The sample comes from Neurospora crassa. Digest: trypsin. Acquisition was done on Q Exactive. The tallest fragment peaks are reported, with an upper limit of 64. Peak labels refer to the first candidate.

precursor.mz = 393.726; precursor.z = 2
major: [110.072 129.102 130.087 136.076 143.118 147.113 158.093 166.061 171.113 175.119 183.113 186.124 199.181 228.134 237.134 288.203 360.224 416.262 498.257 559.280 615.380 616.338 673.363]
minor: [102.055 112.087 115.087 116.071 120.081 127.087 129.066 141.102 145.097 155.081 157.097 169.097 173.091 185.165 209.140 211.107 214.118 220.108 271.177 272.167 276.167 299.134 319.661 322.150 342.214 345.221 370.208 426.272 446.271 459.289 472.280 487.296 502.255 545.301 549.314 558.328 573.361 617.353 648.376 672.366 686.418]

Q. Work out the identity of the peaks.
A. {"y7": 673.36, "y1": 175.12, "a2": 143.12, "b2": 171.11, "y2": 288.20, "y4": 416.26, "y6": 616.34, "y1-NH3": 158.09, "E immonium": 102.06, "y3": 345.22, "R-NH3 immonium": 112.09, "y5": 545.30, "y2-NH3": 271.18}

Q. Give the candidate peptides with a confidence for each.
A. IGAEAGLR
Estimated confidence: firm, 99%

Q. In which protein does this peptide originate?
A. RuvB-like helicase 2 (hel-2, Q873C7), residues 391 to 398.

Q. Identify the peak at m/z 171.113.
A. m/z 171.113 represents b2, namely the first 2 residues (IG), charge 1+.

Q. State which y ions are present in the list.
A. y1, y2, y3, y4, y5, y6 and y7.

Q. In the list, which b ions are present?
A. b2.